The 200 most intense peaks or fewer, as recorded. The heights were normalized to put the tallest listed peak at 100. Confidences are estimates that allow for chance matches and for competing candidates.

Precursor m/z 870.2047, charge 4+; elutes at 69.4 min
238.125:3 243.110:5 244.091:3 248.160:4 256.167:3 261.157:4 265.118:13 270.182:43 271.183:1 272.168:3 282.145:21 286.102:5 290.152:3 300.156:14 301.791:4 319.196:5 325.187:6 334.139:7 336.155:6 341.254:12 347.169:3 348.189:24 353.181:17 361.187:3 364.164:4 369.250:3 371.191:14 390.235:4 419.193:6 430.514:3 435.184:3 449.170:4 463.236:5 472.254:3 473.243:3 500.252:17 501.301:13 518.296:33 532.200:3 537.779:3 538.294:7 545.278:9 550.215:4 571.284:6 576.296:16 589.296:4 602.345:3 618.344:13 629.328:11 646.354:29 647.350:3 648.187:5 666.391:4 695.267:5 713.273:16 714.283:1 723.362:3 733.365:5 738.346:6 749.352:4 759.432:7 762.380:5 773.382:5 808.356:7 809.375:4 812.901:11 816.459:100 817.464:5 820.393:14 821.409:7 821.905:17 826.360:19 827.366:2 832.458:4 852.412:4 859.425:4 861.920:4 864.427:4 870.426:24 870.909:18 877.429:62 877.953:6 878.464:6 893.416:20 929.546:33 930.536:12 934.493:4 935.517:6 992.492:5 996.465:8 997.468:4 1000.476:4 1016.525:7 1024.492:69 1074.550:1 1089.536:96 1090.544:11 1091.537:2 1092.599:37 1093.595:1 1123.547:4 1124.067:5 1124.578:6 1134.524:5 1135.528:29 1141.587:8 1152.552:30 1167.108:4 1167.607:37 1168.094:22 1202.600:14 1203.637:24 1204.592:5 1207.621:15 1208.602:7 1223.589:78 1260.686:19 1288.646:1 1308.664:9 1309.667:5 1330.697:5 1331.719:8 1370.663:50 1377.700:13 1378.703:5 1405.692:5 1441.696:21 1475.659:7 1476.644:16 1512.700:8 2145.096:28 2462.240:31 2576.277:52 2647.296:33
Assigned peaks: 501.301: y5, 602.345: y6 +T, 762.380: y7 +C[+57.0215], 893.416: y8 +M, 992.492: y9 +V, 1089.536: y10 +P, 545.278: y10^2, 1330.697: y12 +KL, 877.953: y16^2, 934.493: y17^2 +I, 2145.096: y19 +NY, 1167.108: y21^2 +ST, 1202.600: y22^2 +A, 270.182: b3 +IGV, 369.250: b4 +V, 832.458: b8, 1074.550: b11 +ANG, 341.254: a4, 271.183: b3 13C, 1090.544: y10 13C
Sequences that fit:
1. IGVVQTAYANGASTNYISSHLKLPVMC[+57.0215]TPTGVK (90%)
Formula: C153H249N41O47S2 | Theoretical neutral mass: 3476.7796 Da | Precursor mass error: +2.9 ppm | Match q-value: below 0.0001 | From protein: Phosphoacetylglucosamine mutase (SMACR_05188, A0A8S8ZSI7) | Organism: Sordaria macrospora | Precursor neutral mass: 3476.790 Da | Order not shown by the fragments: I1-V3, Q5-Y8, A9-G11, S13-T14, N15-Y16, S18-L21, K22-L23, P29-K33
Apparently also in the isolation window: EVAAFAQFGSDLDAATK (2+), giving 248.160: y2, 300.156: b3, 319.196: y3, 371.191: b4, 390.235: y4, 589.296: b6, 618.344: y6, 733.365: y7, 1024.492: y10, 1152.552: y11, 1223.589: y12, 1441.696: y14

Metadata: Source species: Sordaria macrospora. Conditions of this sample: strain: R19027 (wild type); genotype: wild type; genome: PRJNA391581; material: mycelium; time: 7 days; medium: BMM liquid medium; method: trypsin digestion, pH 8. Protease used: trypsin.